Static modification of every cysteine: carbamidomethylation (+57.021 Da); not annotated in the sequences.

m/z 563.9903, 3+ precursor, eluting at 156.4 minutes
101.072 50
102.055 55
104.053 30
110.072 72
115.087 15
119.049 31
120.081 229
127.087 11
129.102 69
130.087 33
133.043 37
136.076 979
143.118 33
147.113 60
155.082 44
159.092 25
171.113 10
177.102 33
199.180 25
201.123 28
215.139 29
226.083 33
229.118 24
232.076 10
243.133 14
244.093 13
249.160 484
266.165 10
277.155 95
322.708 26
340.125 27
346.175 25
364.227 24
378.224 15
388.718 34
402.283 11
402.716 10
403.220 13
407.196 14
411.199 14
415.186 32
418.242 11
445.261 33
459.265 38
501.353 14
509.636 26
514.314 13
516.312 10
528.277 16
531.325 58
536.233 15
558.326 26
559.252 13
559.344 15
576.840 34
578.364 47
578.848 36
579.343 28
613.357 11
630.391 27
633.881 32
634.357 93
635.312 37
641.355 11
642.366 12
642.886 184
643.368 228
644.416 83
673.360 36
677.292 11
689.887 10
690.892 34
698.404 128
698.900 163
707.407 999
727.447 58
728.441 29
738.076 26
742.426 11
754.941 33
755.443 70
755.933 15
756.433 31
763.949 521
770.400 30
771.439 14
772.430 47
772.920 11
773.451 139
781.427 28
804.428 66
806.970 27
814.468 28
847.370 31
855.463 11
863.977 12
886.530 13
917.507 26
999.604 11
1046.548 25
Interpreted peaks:
y11^2+: 707.407
Y immonium: 136.076
y12^2+: 763.949
a2: 249.160
y10^2+: 642.886
y11-17^2+: 698.900
y6: 773.451
y11-18^2+: 698.404
b2: 277.155
y5: 644.416
y6-18: 755.443
y1-18: 129.102
b6: 804.428
y1: 147.113
y4: 531.325
E immonium: 102.055
b12^2+: 772.430
y9^2+: 578.364
b7^2+: 459.265
y1-17: 130.087
y12-18^2+: 754.941
y10-18^2+: 633.881
y6-17: 756.433
LE-28 internal: 215.139
y5^2+: 322.708
b7: 917.507
y12^3+: 509.636
b8: 1046.548
b5^2+: 346.175
LEER internal: 528.277
y6-18^2+: 378.224
LE internal: 243.133
y7: 886.530
y3: 418.242
y4^2+: 266.165
b6^2+: 402.716
Possible identities:
#1 YLEERLIELLRDK, probability 99%
Modified residues: none
Chemical formula: C76H128N20O23
Precursor mass error: +1.7 ppm
Bonds covered: 11 of 12
From protein: FYVE and coiled-coil domain-containing protein 1 (FYCO1, Q9BQS8)
Protein positions: 1136-1148
Organism: Homo sapiens

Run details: Material from Homo sapiens was analysed. Recorded for this sample: method: Q Exactive, LC-MS/MS. The protein sample was treated with trypsin for digestion. Precursors were fragmented using HCD.